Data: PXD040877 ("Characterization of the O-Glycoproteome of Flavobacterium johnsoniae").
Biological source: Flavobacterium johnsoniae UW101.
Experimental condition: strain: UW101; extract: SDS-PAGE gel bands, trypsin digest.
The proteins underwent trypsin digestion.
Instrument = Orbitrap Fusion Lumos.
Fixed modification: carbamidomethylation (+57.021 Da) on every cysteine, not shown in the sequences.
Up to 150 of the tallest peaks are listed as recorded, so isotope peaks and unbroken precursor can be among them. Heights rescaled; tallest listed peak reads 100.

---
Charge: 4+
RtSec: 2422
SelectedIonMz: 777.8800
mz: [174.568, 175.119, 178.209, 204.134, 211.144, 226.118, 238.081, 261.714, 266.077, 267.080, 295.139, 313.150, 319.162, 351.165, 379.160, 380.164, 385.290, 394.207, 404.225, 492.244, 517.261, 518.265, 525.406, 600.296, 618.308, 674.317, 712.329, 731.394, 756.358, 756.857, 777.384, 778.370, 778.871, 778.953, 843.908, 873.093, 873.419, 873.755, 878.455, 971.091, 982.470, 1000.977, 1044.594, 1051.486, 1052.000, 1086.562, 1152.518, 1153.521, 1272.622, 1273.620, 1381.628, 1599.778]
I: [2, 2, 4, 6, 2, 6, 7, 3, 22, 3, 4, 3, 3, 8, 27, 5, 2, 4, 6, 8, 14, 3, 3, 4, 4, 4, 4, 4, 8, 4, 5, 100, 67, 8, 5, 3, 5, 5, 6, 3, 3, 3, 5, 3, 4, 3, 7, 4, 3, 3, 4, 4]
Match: EHIIPQSVFNEQSPMVADAHFITPTDGK (confidence 90%)
Mods: none
Calculated monoisotopic mass: 3107.5022 Da
Precursor mass error: -3.6 ppm
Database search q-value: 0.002
Source protein: Endonuclease I (Fjoh_4723, A5FAQ0)
Taxon: Flavobacterium johnsoniae
Observed mass: 3107.491 Da
Annotation: 517.261 (y(5)) | 204.134 (y(2)) | 878.455 (y(8)) | 843.908 (y(16)(2+)) | 394.207 (b(7)-18(2+)) | 1599.778 (y(15)) | 295.139 (int PQS-18) | 600.296 (y(6)-18) | 618.308 (y(6)) | 731.394 (y(7)) | 319.162 (y(3)) | 1272.622 (y(12)) | 1086.562 (y(10)) | 1273.620 (y(12) isotope) | 313.150 (int PQS) | 518.265 (y(5) isotope)